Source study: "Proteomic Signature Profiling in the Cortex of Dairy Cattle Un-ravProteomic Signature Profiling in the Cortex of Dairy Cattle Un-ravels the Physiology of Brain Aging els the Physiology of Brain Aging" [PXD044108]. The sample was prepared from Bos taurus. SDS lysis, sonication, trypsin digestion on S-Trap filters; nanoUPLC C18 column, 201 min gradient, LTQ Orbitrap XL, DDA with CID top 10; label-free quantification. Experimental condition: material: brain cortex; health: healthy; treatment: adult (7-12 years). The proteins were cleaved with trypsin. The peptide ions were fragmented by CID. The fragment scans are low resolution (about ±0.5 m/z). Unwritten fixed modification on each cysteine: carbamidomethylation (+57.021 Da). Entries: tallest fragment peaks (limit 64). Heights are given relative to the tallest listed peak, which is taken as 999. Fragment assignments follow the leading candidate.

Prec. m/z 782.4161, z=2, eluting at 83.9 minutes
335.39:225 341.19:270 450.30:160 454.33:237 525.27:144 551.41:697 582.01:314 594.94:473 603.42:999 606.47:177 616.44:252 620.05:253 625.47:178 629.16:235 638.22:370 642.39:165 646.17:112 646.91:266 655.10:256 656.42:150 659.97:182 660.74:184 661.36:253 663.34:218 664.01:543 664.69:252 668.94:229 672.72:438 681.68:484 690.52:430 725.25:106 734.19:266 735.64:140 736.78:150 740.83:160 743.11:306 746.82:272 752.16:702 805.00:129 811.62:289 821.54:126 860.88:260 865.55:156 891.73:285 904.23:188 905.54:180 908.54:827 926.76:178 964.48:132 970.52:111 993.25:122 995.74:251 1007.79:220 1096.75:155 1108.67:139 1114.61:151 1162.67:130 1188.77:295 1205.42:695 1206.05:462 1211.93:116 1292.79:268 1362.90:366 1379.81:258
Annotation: 335.39 y3, 450.30 y4, 551.41 y5, 821.54 y7, 908.54 y8, 1007.79 y9, 1108.67 y10, 1205.42 y11, 603.42 y11^2, 1292.79 y12, 646.91 y12^2, 1379.81 y13, 690.52 y13^2, 656.42 b7, 1114.61 b11, 1188.77 y11-NH3, 341.19 b4-H2O, 995.74 b10-H2O, 1096.75 b11-H2O
Sequences that fit:
1. AISSPTVSR[+0.9840]LTDTSK (prob. 90%)
Modifications: citrullination on R9
Molecular formula: C65H114N18O26
Monoisotopic mass: 1562.8152 Da
Error: +1.6 ppm
Matched intensity: 37%
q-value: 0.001
Protein's organism: Bos taurus
Neutral mass: 1562.818 Da